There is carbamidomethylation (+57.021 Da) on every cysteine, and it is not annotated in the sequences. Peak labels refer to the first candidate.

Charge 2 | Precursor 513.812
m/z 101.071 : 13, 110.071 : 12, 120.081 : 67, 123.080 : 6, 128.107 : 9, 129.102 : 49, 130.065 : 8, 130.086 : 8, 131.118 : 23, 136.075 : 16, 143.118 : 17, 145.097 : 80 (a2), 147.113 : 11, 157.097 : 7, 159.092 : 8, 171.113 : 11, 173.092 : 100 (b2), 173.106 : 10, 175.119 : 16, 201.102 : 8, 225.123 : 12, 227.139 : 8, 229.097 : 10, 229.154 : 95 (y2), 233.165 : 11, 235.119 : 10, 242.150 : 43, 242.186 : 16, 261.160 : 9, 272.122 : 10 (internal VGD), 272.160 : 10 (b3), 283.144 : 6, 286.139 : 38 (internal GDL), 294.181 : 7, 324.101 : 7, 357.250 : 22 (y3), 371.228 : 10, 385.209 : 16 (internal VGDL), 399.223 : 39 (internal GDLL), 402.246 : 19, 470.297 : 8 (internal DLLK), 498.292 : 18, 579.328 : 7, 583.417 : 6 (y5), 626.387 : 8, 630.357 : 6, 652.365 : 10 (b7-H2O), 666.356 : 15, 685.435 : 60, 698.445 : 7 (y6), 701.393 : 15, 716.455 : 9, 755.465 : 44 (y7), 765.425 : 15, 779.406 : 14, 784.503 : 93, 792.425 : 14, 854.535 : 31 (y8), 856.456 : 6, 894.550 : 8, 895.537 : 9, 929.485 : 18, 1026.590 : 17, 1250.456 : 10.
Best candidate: TAVGDLLKPL (prob. 99%)
Matched intensity: 39% | Observed mass: 1025.609 Da

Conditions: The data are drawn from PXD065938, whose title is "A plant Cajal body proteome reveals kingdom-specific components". Source species: Nicotiana benthamiana. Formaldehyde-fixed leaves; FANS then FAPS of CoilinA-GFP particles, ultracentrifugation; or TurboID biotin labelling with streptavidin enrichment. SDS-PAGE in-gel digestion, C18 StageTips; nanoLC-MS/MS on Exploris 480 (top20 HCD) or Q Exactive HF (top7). Recorded for this sample: material: leaf nuclear fractions and isolated Cajal bodies; extract: fluorescence-activated sorted nuclei and particles, crosslink reversed; method: label-free, Orbitrap Exploris 480, top20 HCD; pooled peak list. Protease: trypsin. Charge deconvolution was applied to those fragments whose charge was readable.